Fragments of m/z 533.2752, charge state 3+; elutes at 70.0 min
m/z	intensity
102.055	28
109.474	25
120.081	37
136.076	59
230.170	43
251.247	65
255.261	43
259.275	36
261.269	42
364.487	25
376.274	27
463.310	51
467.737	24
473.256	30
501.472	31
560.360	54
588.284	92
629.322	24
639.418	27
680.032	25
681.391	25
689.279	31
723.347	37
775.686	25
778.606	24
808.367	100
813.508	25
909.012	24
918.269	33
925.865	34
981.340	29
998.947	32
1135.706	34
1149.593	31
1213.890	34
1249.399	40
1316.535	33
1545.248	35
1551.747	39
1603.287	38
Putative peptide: [TMT6plex]-GEGDYGETPSK[TMT6plex]
Certainty: 99%
Competing matches: none in contention
PTMs: a TMT 6/10/11-plex tag on the N-terminus and a TMT 6/10/11-plex tag on K11
Chemical formula: C63[13C]8H110N14[15N]2O25
Backbone bonds with an ion: 6 of 10
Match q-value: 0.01
Protein: Rootletin (MGAL_10B030738, A0A8B6DTX0)
Protein's organism: Mytilus galloprovincialis
Peak assignments: 102.055 [immonium E]; 136.076 [immonium Y]; 230.170 [intact tag]; 376.274 [y1]; 463.310 [y2]; 473.256 [b3]; 560.360 [y3]; 588.284 [b4]; 808.367 [b6]

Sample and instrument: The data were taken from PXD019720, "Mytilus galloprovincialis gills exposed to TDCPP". The origin of the sample is Mytilus galloprovincialis. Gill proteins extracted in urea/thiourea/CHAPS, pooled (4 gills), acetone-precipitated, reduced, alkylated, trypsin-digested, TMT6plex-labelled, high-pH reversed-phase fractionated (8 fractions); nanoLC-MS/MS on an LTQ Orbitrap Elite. Conditions of this sample: run type: fraction series; material: gills; mixed conditions: control, solvent control (acetone) and TDCPP 10 µg/L at 7 and 28 days; extract: high pH reversed-phase peptide fraction; fraction: fraction 1. Protease for the digest: trypsin. Instrument for these spectra: LTQ Orbitrap Elite.